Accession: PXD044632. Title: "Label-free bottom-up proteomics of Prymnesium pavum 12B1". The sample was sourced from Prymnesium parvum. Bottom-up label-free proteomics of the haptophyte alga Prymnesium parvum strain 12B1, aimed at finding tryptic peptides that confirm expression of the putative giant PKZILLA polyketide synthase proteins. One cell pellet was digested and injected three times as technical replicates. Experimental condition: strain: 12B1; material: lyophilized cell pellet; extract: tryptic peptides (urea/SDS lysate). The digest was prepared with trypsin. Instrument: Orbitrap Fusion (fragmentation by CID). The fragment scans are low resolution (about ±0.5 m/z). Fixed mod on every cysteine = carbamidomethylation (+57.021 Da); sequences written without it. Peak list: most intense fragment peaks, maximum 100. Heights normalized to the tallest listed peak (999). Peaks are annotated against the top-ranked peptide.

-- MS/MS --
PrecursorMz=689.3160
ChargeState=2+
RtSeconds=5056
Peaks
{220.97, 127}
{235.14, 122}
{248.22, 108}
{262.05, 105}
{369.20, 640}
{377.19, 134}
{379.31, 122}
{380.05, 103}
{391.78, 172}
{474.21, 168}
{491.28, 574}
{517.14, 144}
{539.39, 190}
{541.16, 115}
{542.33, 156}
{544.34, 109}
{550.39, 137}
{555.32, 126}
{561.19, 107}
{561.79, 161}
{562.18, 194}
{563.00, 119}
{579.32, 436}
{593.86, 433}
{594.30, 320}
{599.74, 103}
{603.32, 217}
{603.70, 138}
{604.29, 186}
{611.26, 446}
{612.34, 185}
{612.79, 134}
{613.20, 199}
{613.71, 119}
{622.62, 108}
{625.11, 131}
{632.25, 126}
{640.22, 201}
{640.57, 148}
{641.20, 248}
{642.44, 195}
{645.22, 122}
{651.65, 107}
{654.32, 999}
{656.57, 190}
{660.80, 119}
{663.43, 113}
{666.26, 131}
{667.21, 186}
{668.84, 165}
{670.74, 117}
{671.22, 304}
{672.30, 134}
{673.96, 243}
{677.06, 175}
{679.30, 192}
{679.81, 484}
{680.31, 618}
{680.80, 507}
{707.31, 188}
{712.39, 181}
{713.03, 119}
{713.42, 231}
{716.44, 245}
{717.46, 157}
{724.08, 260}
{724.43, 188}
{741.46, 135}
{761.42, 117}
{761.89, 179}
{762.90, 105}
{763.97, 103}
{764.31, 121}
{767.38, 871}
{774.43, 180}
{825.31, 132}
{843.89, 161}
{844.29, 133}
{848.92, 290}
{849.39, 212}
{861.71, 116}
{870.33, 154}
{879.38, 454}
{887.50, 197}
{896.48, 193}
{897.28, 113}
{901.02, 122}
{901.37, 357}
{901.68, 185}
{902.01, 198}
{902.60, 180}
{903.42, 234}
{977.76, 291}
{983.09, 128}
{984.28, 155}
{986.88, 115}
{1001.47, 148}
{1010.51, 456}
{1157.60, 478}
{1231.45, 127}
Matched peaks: 248.22 (y2 +TK), 377.19 (y3 +E), 491.28 (y4 +N), 654.32 (y5 +Y), 767.38 (y6 +L), 896.48 (y7 +E), 1010.51 (y8 +N), 1157.60 (y9 +F), 579.32 (y9(2+)), 660.80 (y10(2+) +Y), 220.97 (b2 +GY), 611.26 (b5 +FNE), 724.43 (b6 +L), 1001.47 (b8 +YN), 1231.45 (b10 +ET), 474.21 (y4-17), 879.38 (y7-17), 707.31 (b6-17), 870.33 (b7-17), 680.31 (p-18(2+)), 612.34 (b5 13C)
Peptide matches:
1. GYFNELYNETK (99%)
Mods: none; Mass error: -5.4 ppm; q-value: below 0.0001; Taxon: Prymnesium parvum